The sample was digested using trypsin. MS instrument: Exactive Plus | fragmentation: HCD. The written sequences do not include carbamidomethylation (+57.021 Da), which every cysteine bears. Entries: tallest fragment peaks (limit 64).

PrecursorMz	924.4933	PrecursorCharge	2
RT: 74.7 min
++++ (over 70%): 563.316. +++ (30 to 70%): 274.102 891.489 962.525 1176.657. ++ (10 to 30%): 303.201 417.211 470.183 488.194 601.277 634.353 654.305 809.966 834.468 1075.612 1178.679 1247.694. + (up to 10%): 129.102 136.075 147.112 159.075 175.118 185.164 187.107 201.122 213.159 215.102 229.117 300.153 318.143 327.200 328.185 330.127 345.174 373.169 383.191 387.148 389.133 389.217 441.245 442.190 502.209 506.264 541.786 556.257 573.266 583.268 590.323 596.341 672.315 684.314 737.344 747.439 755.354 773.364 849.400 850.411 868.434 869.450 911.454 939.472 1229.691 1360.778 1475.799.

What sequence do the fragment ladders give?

Precursor m/z 924.4933 at 2+ works out to 1846.972 Da neutral mass.

y series read C-terminus first; origin at water plus a proton (19.018):
y1 147.112: +128.094 = K
y 303.201: +156.089 = a gap that may be R, or G + V (this step gives no order)
y 563.316: +260.115 = a gap that may be L/I + M(+15.99), or P + Y (this step gives no order)
y 634.353: +71.037 = A
y 747.439: +113.086 = L/I
y 834.468: +87.029 = S
y 891.489: +57.021 = G
y 962.525: +71.036 = A
y 1075.612: +113.087 = L/I
y 1176.657: +101.045 = T
y 1247.694: +71.037 = A
y 1360.778: +113.084 = L/I
y 1475.799: +115.021 = D
Difference between MH+ and the last y ion: 372.18 = an unread stretch

Reading the b ions from the N-terminus, with a proton (1.007) as the start:
b2 159.075: +158.068 = a gap that may be A + S, or G + T (this step gives no order)
b3 274.102: +115.027 = D
b4 373.169: +99.067 = V
b5 488.194: +115.025 = D
b6 601.277: +113.083 = L/I
b7 672.315: +71.038 = A
b8 773.364: +101.049 = T

Partial sequence: <gap 158.068>DVDLATLAGSLA<gap 260.115><gap 156.089>K. L = Leu or Ile.

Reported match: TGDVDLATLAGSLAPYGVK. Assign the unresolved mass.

Gap 158.068 -> TG (158.069)
Gap 260.115 -> PY (260.116)
Gap 156.089 -> GV (156.090)
Peptide mass: 1846.968 Da (calculated).

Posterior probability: 99%
Peak annotations:
563.32  y5
962.53  y10
891.49  y9
274.10  b3
1176.66  y12
1247.69  y13
634.35  y6
1075.61  y11
488.19  b5
470.18  b5-H2O
417.21  int. PYGV
834.47  y8
654.31  b7-H2O
303.20  y3
601.28  b6
345.17  a4
672.32  b7
755.35  b8-H2O
747.44  y7
1475.80  y15
583.27  b6-H2O
868.43  b9-H2O
129.10  y1-H2O
373.17  b4
318.14  int. PYG
1360.78  y14
300.15  int. DLA
147.11  y1
136.08  imm Y
330.13  int. DVD
387.15  int. GDVD
229.12  int. DL
201.12  int. SL
773.36  b8
159.08  b2
328.19  int. VDL
187.11  int. DV-CO
215.10  int. DV
1229.69  y13-H2O
939.47  b10-H2O